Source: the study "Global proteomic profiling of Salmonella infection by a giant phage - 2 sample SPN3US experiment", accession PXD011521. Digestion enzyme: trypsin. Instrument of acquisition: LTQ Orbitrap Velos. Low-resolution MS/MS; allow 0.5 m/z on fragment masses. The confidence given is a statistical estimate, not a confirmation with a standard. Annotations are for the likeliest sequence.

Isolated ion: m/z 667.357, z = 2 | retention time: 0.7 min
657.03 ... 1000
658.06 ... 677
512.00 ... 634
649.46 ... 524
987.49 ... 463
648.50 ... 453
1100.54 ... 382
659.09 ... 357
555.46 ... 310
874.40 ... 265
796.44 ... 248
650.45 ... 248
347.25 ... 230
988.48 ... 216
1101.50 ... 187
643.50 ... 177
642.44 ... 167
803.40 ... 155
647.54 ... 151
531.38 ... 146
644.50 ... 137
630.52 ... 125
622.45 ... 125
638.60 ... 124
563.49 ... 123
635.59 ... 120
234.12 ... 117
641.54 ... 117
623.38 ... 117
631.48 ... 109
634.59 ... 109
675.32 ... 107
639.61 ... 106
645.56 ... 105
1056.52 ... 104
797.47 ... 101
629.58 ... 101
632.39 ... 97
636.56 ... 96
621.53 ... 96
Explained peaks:
| m/z | ion |
|---|---|
| 234.12 | y2 |
| 347.25 | y3 |
| 512.00 | y9++ |
| 531.38 | y5 |
| 555.46 | y10++ |
| 675.32 | b6 |
| 796.44 | y7 |
| 797.47 | y7 iso1 |
| 803.40 | b7 |
| 874.40 | b8 |
| 987.49 | b9 |
| 988.48 | b9 iso1 |
| 1100.54 | b10 |
| 1101.50 | b10 iso1 |
Peptide candidates: {"(-17.03)-QISPEHQAILSK": 0.99}
Modified residues: cyclisation to pyroglutamate on the N-terminus
Elemental formula: C59H96N16O19
Theoretical neutral mass: 1332.7038 Da
Share of listed intensity explained: 39%
Bond coverage: 8 of 11
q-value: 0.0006
Precursor neutral mass: 1332.699 Da